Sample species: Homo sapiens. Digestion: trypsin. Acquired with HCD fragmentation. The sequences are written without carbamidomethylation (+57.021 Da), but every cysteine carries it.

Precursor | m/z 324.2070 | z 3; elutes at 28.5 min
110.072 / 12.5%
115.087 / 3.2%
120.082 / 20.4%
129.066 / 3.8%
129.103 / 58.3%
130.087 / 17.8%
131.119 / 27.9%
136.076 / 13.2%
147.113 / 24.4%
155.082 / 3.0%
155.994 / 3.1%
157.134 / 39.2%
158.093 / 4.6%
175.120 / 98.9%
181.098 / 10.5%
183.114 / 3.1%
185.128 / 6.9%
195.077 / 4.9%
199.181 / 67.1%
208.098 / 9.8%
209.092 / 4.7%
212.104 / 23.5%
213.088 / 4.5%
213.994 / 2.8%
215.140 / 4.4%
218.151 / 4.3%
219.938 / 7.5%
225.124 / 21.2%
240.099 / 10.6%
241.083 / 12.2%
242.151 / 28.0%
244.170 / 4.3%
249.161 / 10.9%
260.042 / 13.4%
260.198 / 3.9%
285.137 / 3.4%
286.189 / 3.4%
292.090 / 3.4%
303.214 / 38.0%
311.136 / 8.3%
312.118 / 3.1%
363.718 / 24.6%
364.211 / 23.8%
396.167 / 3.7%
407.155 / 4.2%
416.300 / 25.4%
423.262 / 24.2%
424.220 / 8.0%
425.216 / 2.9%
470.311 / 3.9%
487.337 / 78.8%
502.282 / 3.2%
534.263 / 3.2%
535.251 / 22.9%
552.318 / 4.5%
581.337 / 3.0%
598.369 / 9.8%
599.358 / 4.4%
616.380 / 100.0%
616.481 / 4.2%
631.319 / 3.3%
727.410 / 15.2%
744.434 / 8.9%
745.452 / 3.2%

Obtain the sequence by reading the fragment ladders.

The uncharged mass of the precursor at m/z 324.2070 (3+) is 969.599 Da.

y series, read from the C-terminus, starting from water plus a proton (19.018):
y1 175.120: +156.102 = R
y2 303.214: +128.094 = K
y3 416.300: +113.086 = L/I
y4 487.337: +71.037 = A
y5 616.380: +129.043 = E
y6 744.434: +128.054 = Q
Delta mass, final y ion to intact peptide (MH+): 226.17 = perhaps L/I + L/I

What the steps support is <gap 226.17>QEALKR; they leave the rest open. Mass does not tell L from I, so L stands for either.

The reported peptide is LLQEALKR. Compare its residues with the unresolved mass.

- LL: calculated 226.168, observed 226.17
Peptide mass: 969.597 Da (calculated).

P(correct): 0.90
Lower-ranked matches: LLQELRAK - 0.10
Annotated peaks (best match): 616.38 y5 | 175.12 y1 | 487.34 y4 | 199.18 a2 | 157.13 internal AL-CO | 303.21 y2 | 242.15 internal LQ | 416.30 y3 | 363.72 y6-H2O^2 | 364.21 y6-NH3^2 | 727.41 y6-NH3 | 598.37 y5-H2O | 744.43 y6 | 185.13 internal AL | 158.09 y1-NH3 | 599.36 y5-NH3 | 244.17 y4^2 | 470.31 y4-NH3 | 286.19 y2-NH3